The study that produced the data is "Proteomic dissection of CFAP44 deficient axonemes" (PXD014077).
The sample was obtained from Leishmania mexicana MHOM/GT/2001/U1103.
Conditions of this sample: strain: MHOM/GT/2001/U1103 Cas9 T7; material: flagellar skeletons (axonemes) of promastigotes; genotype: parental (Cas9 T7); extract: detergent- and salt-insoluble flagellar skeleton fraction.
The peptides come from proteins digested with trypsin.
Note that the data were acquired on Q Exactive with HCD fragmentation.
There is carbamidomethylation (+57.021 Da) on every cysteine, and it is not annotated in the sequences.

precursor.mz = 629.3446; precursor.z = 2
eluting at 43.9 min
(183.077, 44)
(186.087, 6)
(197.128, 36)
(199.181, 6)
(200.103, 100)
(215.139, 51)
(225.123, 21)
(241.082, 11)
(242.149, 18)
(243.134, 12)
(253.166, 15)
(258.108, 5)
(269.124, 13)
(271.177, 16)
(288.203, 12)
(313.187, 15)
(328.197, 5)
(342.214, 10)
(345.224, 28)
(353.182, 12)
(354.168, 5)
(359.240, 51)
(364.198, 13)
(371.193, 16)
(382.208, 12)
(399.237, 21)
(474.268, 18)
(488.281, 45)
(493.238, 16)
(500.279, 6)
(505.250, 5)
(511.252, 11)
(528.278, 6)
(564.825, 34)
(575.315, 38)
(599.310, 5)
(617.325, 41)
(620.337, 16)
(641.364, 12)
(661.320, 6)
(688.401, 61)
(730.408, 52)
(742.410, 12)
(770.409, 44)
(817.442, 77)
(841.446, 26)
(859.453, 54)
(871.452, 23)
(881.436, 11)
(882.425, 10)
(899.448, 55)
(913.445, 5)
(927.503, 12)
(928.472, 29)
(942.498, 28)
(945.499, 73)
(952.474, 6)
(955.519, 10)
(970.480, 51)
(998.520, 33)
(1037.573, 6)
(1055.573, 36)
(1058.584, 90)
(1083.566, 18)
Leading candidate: ELRELEEALR
Match probability: 0.99
Competing matches: -
Formula: C53H92N16O19
Calculated mass: 1256.6725 Da
Precursor mass error: +1.7 ppm
Bond coverage: 9 of 9
Protein: Uncharacterized protein (LMXM_08_29_1000, E9ALX2)
Location: 508-517
Measured neutral mass: 1256.675 Da
Ion assignments: 288.203 y2, 359.240 y3, 488.281 y4, 617.325 y5, 730.408 y6, 859.453 y7, 564.825 y9++, 243.134 b2, 399.237 b3, 528.278 b4, 641.364 b5, 770.409 b6, 899.448 b7, 970.480 b8, 1083.566 b9, 271.177 y2-NH3, 342.214 y3-NH3, 599.310 y5-H2O, 841.446 y7-H2O, 998.520 y8-NH3, 225.123 b2-H2O, 382.208 b3-NH3, 511.252 b4-NH3, 881.436 b7-H2O, 882.425 b7-NH3, 952.474 b8-H2O, 215.139 a2, 500.279 a4, 742.410 a6, 871.452 a7, 1055.573 a9, 620.337 p-H2O++